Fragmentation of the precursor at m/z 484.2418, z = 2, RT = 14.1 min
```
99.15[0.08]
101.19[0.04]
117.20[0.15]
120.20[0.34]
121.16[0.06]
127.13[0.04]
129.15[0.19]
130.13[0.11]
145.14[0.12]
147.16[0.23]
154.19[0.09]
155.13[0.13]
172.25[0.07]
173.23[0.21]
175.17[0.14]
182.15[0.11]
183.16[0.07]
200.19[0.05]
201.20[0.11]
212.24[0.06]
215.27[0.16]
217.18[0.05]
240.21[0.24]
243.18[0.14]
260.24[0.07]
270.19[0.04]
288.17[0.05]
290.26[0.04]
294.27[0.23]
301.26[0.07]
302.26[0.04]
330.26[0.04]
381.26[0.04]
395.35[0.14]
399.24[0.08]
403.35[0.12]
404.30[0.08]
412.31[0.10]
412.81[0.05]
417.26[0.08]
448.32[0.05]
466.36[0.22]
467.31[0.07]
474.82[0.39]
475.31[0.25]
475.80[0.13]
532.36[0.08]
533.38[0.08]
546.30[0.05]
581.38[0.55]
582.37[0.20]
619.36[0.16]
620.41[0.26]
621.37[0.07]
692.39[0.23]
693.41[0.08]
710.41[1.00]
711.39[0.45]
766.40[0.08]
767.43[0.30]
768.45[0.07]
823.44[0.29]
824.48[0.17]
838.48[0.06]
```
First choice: GSLEDATFK [0.99]
Molecular formula: C42H66N10O16; Precursor error: +3.3 ppm; Intensity explained: 57%; Bond coverage: 7 of 8; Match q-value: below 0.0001
Peak annotations: a2 = 117.20, F immonium = 120.20, b2-H2O = 127.13, y1-H2O = 129.15, b2 = 145.14, y1 = 147.16, b3-H2O = 240.21, y2 = 294.27, y3 = 395.35, y7^2 = 412.31, y4-H2O = 448.32, y4 = 466.36, y4 iso1 = 467.31, prec-H2O^2 = 474.82, y5 = 581.38, y5 iso1 = 582.37, y6-H2O = 692.39, y6 = 710.41, y6 iso1 = 711.39, y7 = 823.44, y7 iso1 = 824.48

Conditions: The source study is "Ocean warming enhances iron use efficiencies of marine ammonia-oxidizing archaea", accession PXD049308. This one is from Nitrosopumilus maritimus SCM1. Recorded for this sample: strain: SCM1; material: whole cells; medium: trace metal clean medium with 1 mM ammonia. The sample was digested using trypsin. Spectra were acquired on Orbitrap Fusion. Fragment masses are of low resolution, good to about 0.5 m/z.